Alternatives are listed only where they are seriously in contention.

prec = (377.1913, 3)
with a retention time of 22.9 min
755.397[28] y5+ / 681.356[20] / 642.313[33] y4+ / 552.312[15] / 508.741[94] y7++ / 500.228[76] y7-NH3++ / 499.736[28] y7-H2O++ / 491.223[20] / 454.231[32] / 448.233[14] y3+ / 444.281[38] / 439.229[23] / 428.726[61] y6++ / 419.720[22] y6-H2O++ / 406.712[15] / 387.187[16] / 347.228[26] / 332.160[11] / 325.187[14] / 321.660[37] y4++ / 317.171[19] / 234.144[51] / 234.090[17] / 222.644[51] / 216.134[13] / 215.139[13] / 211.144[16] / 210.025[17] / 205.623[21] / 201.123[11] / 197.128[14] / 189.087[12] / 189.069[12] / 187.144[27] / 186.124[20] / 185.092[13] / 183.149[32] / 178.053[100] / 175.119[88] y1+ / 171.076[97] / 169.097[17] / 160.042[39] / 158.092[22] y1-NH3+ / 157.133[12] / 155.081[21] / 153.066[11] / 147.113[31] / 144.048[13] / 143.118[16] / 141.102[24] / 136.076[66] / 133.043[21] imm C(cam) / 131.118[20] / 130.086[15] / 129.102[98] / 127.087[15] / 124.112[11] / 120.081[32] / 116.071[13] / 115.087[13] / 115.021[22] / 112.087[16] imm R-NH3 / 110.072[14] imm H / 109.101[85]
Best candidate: IC(cam)TLH(cam)C(cam)IR (good)
Precursor error: -1.0 ppm
Explained intensity: 29%
Bonds covered: 6 of 7
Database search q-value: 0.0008
Precursor neutral mass: 1128.552 Da
Residues whose order the peaks leave open: C6-I7

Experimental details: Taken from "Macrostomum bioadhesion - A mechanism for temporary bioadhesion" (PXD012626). Organism: Macrostomum lignano. Experimental condition: strain: DV1; material: adhesive footprints. Protease used: trypsin. Tandem mass spectra were obtained on Q Exactive by means of HCD fragmentation.